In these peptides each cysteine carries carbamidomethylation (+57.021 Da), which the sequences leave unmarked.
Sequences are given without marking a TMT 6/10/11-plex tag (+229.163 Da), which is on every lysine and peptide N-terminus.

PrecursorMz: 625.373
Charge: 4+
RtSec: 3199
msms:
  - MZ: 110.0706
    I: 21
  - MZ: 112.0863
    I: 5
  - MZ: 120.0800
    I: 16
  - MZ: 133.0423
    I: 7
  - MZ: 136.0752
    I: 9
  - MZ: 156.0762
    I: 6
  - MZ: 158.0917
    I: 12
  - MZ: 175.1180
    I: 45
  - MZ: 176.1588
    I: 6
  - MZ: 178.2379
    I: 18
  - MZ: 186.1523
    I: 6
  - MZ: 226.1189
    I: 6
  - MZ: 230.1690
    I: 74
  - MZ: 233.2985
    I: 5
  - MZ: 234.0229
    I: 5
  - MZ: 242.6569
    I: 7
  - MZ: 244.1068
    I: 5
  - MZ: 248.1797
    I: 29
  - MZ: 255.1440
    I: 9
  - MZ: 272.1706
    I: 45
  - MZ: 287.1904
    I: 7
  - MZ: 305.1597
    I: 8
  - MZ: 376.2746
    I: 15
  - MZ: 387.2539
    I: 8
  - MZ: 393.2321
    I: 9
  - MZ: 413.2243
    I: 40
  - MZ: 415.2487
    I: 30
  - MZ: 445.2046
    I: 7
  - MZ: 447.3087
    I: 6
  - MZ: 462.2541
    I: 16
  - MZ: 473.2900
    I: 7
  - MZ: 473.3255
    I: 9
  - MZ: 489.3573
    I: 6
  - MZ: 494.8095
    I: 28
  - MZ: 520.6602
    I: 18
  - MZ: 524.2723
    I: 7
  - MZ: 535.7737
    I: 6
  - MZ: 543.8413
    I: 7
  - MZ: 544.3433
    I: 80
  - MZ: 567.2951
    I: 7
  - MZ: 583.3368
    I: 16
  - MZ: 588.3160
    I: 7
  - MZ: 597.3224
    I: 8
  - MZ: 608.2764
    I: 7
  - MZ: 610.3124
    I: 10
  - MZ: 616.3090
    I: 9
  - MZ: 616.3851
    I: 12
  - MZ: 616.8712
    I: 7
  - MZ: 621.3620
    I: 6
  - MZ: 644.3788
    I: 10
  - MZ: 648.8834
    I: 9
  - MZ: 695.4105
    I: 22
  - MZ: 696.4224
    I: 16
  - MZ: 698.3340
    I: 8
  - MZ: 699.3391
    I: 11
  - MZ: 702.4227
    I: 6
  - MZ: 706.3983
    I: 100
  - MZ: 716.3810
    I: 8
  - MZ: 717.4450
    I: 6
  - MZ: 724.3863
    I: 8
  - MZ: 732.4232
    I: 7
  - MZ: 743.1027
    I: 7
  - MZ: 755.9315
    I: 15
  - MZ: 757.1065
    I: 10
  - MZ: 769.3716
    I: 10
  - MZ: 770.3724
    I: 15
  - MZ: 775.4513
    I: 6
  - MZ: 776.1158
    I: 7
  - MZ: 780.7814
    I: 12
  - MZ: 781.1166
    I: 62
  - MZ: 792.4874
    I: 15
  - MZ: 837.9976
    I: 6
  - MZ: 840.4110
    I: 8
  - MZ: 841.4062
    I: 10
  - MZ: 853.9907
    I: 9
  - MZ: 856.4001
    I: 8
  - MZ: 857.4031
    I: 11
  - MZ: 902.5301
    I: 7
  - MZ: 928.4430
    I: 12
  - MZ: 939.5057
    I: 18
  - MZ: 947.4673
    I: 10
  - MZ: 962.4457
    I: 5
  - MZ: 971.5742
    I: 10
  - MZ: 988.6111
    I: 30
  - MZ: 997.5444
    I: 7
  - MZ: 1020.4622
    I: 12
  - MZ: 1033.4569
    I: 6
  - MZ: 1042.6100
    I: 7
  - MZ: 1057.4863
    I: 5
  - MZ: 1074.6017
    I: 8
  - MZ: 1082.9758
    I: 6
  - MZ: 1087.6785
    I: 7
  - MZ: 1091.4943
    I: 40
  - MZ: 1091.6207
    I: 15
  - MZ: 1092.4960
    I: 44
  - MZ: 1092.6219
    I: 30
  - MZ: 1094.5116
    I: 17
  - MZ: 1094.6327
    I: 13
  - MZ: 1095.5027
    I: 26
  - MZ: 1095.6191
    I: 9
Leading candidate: GQPALQDKDVPVYKPR
Confidence: very high, 99%
Mods: only the fixed ones; Elemental formula: C105[13C]12H191N26[15N]3O30; Calculated mass: 2497.4625 Da; Explained intensity: 45%; Protein's organism: Felis catus; Observed mass: 2497.463 Da; Residues whose order the peaks leave open: P3-A4, P11-V12, Y13-K14
Ion assignments: 112.0863 imm R-NH3, 136.0752 imm Y, 158.0917 y1-NH3+, 175.1180 y1+, 230.1690 tag ion, 255.1440 y2-NH3+, 272.1706 y2+, 287.1904 b1+, 387.2539 a2+, 415.2487 b2+, 494.8095 y6++, 520.6602 y9+++, 544.3433 y7++, 583.3368 b4+, 588.3160 int. DKD, 648.8834 b8++, 695.4105 y14+++, 696.4224 b5+, 706.3983 b9++, 717.4450 int. PVYK, 743.1027 b14+++, 755.9315 b10++, 775.4513 b15+++, 792.4874 y4+, 837.9976 y10++, 853.9907 b12++, 939.5057 b7+, 971.5742 y6-NH3+, 988.6111 y6+, 1042.6100 y14++, 1087.6785 y7+

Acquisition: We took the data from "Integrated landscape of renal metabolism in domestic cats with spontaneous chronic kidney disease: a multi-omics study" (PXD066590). Species sampled: Felis catus. Recorded for this sample: material: kidney cortex. Digestion: trypsin. Spectrometer: Orbitrap Fusion Lumos.